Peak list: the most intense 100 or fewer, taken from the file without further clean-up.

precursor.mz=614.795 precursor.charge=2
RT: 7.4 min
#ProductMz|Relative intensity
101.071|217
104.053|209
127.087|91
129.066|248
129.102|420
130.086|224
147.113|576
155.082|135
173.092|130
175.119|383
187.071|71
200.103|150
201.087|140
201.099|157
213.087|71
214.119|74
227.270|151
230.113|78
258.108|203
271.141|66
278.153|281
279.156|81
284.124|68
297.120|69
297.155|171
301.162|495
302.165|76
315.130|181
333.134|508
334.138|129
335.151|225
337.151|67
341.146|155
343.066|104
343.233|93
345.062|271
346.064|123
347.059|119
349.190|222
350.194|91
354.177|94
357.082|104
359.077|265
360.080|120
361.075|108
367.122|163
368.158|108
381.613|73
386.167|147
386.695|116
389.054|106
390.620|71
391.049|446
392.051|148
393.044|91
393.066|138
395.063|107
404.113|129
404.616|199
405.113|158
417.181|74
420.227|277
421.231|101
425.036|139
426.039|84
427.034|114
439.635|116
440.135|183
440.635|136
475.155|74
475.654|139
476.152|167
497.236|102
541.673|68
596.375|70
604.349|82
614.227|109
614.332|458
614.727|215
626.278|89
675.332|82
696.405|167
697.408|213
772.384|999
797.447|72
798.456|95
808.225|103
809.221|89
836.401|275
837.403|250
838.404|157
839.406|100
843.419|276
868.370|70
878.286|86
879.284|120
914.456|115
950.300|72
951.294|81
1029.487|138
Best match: GAADAAPAQAEEK
Confidence: very strong, 99%
Chemical formula: C50H81N15O21
Calculated mass: 1227.5731 Da
Backbone bonds with an ion: 7 of 12
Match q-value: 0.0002
What each peak is:
101.07: a2
129.07: b2
129.10: y1-H2O
130.09: y1-NH3
147.11: y1
200.10: b3
258.11: internal-AAD
271.14: internal-AQA
297.12: b4-H2O
297.16: internal-PAQ
315.13: b4
368.16: b5-H2O
386.17: b5
386.70: y7^2+
497.24: internal-PAQAE
626.28: internal-PAQAEE
675.33: y6
772.38: y7
843.42: y8
914.46: y9
1029.49: y10

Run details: The proteins underwent trypsin digestion. Dissociation method: HCD.